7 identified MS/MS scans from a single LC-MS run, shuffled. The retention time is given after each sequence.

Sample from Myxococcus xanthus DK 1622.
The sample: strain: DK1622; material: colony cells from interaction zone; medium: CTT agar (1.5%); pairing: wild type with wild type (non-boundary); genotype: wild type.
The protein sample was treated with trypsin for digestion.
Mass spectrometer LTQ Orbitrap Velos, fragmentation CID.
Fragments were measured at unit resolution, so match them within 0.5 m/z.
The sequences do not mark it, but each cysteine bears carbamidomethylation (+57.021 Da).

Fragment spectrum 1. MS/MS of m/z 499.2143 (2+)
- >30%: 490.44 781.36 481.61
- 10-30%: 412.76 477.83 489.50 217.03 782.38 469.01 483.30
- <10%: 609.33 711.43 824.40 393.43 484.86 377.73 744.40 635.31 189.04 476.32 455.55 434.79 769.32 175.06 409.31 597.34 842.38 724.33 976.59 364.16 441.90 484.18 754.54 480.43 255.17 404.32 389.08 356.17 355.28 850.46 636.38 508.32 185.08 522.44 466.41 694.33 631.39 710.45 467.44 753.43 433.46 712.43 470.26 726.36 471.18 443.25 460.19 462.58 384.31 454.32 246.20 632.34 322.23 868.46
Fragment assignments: precursor-H2O 2+ at 490.44, y7 at 781.36, b2 at 217.03, y7 isotope at 782.38, y5 at 609.33, y3 at 393.43, a2 at 189.04, b5 at 476.32, y1 at 175.06, y6 at 724.33, b4 at 389.08, a3 at 246.20, y2 at 322.23
Proposed sequence: SEGDSEAFR - confident
Retention time: 38.1 min

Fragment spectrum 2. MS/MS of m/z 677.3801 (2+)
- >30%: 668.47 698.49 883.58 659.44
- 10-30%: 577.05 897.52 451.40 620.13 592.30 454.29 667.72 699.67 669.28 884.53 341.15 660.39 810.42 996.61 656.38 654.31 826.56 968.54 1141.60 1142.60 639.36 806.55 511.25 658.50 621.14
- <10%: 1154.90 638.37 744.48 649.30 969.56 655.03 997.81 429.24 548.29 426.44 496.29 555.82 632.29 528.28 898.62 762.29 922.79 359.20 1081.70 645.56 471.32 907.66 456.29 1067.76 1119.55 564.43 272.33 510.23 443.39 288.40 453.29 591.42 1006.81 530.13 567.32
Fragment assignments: precursor-H2O 2+ at 668.47, y6 at 698.49, y8 at 883.58, b5-NH3 at 454.29, y6 isotope at 699.67, y8 isotope at 884.53, y9 at 996.61, b7 at 656.38, y7 at 826.56, b7-NH3 at 639.36, b6-NH3 at 511.25, b7-H2O at 638.37, y9 isotope at 997.81, b6 at 528.28, y3 at 359.20, b5 at 471.32, y10 at 1067.76, b6-H2O at 510.23, a5 at 443.39, y2 at 288.40, b5-H2O at 453.29
Proposed sequence: QASALGQPELALR - confident
Retention time: 63.8 min

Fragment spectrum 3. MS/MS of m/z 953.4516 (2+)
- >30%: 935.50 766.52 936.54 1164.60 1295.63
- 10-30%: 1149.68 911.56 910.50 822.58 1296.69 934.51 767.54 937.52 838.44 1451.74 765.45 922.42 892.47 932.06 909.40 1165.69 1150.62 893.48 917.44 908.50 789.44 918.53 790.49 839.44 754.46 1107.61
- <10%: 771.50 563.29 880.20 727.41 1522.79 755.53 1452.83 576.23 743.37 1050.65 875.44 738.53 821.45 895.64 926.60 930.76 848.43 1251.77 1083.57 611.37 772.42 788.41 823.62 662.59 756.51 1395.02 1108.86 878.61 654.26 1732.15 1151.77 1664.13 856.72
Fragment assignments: y12 at 1164.60, y13 at 1295.63, y13 isotope at 1296.69, b10-H2O at 838.44, y15 at 1451.74, y12 isotope at 1165.69, y11 at 1107.61, a9 at 771.50, y5 at 563.29, y16 at 1522.79, y15 isotope at 1452.83, y10 at 1050.65, b11-H2O at 895.64, b7 at 611.37, y6 at 662.59, y8 at 878.61, b10 at 856.72
Proposed sequence: AQAIAGVMGGGDSEVTEGTR - confident
Retention time: 59.0 min

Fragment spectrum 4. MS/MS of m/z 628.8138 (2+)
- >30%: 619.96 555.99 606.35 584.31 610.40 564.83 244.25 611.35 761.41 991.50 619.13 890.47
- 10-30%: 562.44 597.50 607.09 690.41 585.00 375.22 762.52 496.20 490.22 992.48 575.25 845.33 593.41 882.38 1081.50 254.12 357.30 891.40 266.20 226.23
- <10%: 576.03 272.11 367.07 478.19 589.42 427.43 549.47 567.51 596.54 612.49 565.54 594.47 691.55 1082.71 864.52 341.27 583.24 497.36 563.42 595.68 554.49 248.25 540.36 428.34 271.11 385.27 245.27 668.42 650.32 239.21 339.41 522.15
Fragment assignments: precursor-H2O 2+ at 619.96, y10 2+ at 564.83, y7 at 761.41, y9 at 991.50, y8 at 890.47, y6 at 690.41, y3 at 375.22, y7 isotope at 762.52, b5 at 496.20, y4 at 490.22, y9 isotope at 992.48, y11 2+ at 593.41, b9 at 882.38, y3-H2O at 357.30, y8 isotope at 891.40, b3 at 266.20, b4 at 367.07, b5-H2O at 478.19, y5 at 589.42, y6 isotope at 691.55, b9-H2O at 864.52, b5 isotope at 497.36, b3-H2O at 248.25, b7 at 668.42, b7-H2O at 650.32
Proposed sequence: AGHTEATVDLSR - confident
Retention time: 41.1 min

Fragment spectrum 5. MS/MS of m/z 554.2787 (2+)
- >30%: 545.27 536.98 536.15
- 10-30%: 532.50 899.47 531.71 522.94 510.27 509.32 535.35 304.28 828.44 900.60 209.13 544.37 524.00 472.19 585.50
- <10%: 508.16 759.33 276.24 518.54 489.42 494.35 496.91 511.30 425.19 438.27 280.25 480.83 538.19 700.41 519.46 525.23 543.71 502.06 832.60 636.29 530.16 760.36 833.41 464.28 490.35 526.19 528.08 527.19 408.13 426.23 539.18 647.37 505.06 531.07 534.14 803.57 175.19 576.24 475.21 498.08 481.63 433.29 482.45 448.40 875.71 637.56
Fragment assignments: precursor-H2O 2+ at 545.27, y8 at 899.47, y2 at 304.28, y7 at 828.44, y8 isotope at 900.60, b2 at 209.13, y4 at 472.19, y5 at 585.50, b3 at 280.25, y6 at 700.41, b6 at 636.29, b4 at 408.13, y1 at 175.19
Proposed sequence: AHAQDLPAER - confident
Retention time: 36.2 min

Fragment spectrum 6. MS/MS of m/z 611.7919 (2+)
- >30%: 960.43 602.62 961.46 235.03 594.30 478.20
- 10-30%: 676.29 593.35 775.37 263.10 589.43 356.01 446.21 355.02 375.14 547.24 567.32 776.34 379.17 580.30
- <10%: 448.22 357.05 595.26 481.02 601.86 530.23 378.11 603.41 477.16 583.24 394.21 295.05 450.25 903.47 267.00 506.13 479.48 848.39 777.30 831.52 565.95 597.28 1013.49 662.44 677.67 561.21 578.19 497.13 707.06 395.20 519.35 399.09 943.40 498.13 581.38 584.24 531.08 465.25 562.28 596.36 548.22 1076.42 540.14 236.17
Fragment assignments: y9 at 960.43, precursor-H2O 2+ at 602.62, y9 isotope at 961.46, a2 at 235.03, y6 at 676.29, y7 at 775.37, b2 at 263.10, y4 at 446.21, y3 at 375.14, b5 at 547.24, y7 isotope at 776.34, y7-H2O 2+ at 379.17, b4 at 448.22, y9 2+ at 481.02, b5-NH3 or y10 2+ at 530.23, y8 at 903.47, b8 at 848.39, b7 at 777.30, b6 at 662.44, y5 at 561.21, y9-NH3 at 943.40, b5 isotope at 548.22, b10 at 1076.42
Proposed sequence: YVGQVDDAPMK - confident
Retention time: 47.2 min

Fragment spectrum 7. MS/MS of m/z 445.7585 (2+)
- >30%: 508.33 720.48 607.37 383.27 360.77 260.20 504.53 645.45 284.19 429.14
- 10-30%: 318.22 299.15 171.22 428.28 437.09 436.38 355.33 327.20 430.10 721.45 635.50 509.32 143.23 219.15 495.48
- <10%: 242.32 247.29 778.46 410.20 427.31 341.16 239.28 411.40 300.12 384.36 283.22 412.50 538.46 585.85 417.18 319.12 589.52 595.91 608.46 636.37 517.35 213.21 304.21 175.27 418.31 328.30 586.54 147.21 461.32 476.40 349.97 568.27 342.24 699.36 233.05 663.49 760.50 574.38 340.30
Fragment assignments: y4 at 508.33, y6 at 720.48, y5 at 607.37, b4 at 383.27, y6 2+ at 360.77, b3 at 284.19, b2 at 171.22, precursor-H2O 2+ at 437.09, a4 at 355.33, y6 isotope at 721.45, y4 isotope at 509.32, a2 at 143.23, y7 2+ at 410.20, b4 isotope at 384.36, y5 isotope at 608.46, y2 at 304.21, y1 at 175.27
Proposed sequence: AVLVGFER - confident
Retention time: 61.4 min